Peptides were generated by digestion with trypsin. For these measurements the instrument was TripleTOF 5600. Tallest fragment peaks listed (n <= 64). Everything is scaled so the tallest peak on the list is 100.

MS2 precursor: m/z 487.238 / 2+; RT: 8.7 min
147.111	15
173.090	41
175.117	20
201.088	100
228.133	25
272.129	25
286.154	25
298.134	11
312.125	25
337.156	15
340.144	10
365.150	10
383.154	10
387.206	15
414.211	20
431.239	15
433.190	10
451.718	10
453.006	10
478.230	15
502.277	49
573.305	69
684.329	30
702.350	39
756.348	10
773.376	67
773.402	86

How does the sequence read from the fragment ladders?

Precursor m/z 487.238, charge 2+, neutral mass 972.461 Da.

For the y series, read from the C-terminus and start from water plus a proton (19.018):
y1 175.117: +156.099 = R
y3 431.239: +256.122 = possibly Q + Q
y4 502.277: +71.038 = A
y5 573.305: +71.028 = A
y6 702.350: +129.045 = E
y7 773.402: +71.052 = A
Subtracting the last y ion from MH+: 200.07 = a mass that would fit A + E

b series read N-terminus first; origin at a proton (1.007):
b2 201.088: +200.081 = a mass that would fit A + E
b3 272.129: +71.041 = A

From these steps alone: [200.081]AEAA[256.122]R.

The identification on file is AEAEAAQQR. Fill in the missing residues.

AE weighs 200.080, for the gap of 200.081.
QQ weighs 256.117, for the gap of 256.122.
Peptide mass: 972.462 Da (calculated).

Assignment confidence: firm
Identified fragments: a2 = 173.090 | y1 = 175.117 | b2 = 201.088 | b3 = 272.129 | y2-17 = 286.154 | b4-18 = 383.154 | y7(2+) = 387.206 | y3-17 = 414.211 | y3 = 431.239 | y8(2+) = 451.718 | p-18(2+) = 478.230 | y4 = 502.277 | y5 = 573.305 | y6-18 = 684.329 | y6 = 702.350 | y7-17 = 756.348 | y7 = 773.402